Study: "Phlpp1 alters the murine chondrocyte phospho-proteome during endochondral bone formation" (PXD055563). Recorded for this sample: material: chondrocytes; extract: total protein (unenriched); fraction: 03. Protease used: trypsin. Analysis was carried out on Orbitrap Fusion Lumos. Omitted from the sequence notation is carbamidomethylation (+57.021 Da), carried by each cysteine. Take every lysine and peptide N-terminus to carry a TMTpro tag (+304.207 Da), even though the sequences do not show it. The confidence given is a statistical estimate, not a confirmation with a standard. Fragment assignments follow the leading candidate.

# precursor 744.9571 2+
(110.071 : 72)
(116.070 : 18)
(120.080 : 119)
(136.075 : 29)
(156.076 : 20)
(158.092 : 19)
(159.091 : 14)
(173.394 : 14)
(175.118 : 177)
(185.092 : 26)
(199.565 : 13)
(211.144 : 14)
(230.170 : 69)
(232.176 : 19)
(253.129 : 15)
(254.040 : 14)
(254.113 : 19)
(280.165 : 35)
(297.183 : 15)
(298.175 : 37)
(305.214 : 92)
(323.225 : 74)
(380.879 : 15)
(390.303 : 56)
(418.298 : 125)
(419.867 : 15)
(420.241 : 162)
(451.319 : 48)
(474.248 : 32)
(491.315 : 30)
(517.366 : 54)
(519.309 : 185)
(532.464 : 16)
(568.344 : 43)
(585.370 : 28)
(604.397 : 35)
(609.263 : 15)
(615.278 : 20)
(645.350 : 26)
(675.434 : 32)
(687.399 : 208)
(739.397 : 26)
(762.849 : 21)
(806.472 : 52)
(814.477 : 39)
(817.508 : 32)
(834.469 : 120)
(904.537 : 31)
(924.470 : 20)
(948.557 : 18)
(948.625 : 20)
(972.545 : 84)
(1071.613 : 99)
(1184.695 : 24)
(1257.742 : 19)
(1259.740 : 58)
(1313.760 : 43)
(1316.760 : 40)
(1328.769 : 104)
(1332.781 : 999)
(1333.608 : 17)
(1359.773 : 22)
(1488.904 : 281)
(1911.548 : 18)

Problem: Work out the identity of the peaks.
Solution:
175.118,y1
585.370,y5
814.477,y8
972.545,y10
1071.613,y11
418.298,b1
517.366,b2
604.397,b3
675.434,b4
817.508,b6
904.537,b7
158.092,y1-NH3
568.344,y5-NH3
390.303,a1
1488.904,parent
280.165,internal-PSL-H2O
298.175,internal-PSL
305.214,intact tag

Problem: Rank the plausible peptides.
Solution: LVSAAASPSLIR, confident

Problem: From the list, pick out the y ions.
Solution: y1, y5, y8, y10 and y11.

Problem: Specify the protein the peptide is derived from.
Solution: Lamina-associated polypeptide 2, isoforms alpha/zeta (Tmpo, Q61033), residues 302 to 313.